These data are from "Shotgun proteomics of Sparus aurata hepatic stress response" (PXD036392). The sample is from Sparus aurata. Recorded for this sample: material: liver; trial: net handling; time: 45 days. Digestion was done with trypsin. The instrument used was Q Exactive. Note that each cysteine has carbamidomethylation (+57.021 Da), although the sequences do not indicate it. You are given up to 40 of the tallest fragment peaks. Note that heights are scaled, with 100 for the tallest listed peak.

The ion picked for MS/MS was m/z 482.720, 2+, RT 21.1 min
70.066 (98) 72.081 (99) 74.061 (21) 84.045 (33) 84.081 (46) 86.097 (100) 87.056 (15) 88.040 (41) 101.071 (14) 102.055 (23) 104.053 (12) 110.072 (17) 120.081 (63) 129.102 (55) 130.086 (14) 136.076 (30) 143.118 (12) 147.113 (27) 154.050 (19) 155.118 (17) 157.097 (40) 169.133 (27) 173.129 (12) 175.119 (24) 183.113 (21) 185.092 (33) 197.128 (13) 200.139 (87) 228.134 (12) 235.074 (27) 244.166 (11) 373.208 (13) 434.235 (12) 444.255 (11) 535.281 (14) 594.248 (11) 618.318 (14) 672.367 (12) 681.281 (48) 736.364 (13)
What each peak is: [(175.119, "y1"), (594.248, "y4"), (681.281, "y5"), (185.092, "b2"), (157.097, "a2"), (70.066, "imm. P"), (72.081, "imm. V"), (84.045, "imm. Q-NH3"), (101.071, "imm. Q"), (104.053, "imm. M")]
Assignment: SPVSQCMR
Estimated confidence: firm, 99%
Molecular formula: C37H65N13O13S2 | Theoretical neutral mass: 963.4266 Da | Matched intensity: 34% | Backbone bonds with an ion: 4 of 7 | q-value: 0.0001 | Source protein: TAR DNA-binding protein 43 (TARDBP, A0A671WC67) | Order taken from the database: S1-P2, Q5-M7